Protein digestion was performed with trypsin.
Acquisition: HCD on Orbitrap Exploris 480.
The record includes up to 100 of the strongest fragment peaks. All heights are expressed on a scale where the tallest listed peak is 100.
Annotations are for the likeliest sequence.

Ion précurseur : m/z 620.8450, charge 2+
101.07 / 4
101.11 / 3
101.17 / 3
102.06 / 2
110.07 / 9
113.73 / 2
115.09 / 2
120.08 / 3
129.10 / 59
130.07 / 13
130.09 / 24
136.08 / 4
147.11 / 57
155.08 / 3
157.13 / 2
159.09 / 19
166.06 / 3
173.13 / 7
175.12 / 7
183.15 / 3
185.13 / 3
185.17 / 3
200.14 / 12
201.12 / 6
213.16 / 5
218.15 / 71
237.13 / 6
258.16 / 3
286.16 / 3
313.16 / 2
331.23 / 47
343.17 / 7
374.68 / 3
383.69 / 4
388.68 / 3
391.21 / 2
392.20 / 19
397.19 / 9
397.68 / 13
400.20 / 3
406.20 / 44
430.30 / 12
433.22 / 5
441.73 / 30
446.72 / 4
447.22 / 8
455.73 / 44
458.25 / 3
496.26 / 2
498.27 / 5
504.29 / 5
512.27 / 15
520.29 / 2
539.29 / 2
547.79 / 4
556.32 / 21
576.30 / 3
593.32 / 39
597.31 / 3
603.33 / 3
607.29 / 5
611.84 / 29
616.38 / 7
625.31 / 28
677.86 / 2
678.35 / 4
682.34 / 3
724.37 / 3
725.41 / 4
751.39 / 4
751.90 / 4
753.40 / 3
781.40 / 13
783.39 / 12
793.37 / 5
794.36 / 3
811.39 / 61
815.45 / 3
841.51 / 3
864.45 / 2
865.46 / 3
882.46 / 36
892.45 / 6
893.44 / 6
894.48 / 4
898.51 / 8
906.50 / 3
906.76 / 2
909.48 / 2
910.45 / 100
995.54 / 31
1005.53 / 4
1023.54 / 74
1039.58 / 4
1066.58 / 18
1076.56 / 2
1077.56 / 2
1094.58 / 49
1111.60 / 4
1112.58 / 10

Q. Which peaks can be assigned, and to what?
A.
147.11	y(1)
218.15	y(2)
331.23	y(3)
430.30	y(4)
616.38	y(5)
898.51	y(8)
556.32	y(10)(2+)
343.17	b(3)
400.20	b(4)
625.31	b(6)
313.16	b(6)(2+)
811.39	b(7)
406.20	b(7)(2+)
910.45	b(8)
455.73	b(8)(2+)
1023.54	b(9)
512.27	b(9)(2+)
1094.58	b(10)
547.79	b(10)(2+)
129.10	y(1)-H2O
130.09	y(1)-NH3
200.14	y(2)-H2O
201.12	y(2)-NH3
607.29	b(6)-H2O
793.37	b(7)-H2O
794.36	b(7)-NH3
397.19	b(7)-H2O(2+)
397.68	b(7)-NH3(2+)
892.45	b(8)-H2O
446.72	b(8)-H2O(2+)
447.22	b(8)-NH3(2+)
1005.53	b(9)-H2O
1076.56	b(10)-H2O
1077.56	b(10)-NH3
102.06	a(1)
597.31	a(6)
783.39	a(7)
882.46	a(8)
995.54	a(9)
1066.58	a(10)
611.84	parent-H2O(2+)
155.08	internal-GP
157.13	internal-LA-CO
185.13	internal-LA
185.17	internal-VL-CO
213.16	internal-VL
258.16	internal-WV-CO
286.16	internal-WV
101.07	immonium Q
101.11	immonium K
159.09	immonium W

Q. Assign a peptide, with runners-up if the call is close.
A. EGRGPQWVLAK
Conf.: 0.99

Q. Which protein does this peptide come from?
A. 2-oxoisovalerate dehydrogenase subunit alpha (Amuc_0887, B2UQI5), residues 215 to 225.

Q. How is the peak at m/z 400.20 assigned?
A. What appears at m/z 400.20 is b(4), namely the first 4 residues (EGRG), charge 1+.

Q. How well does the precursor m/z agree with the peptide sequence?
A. The computed m/z is 620.8435; the error is therefore +2.4 ppm.

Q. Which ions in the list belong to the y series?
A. y1, y2, y3, y4, y5, y8 and y10.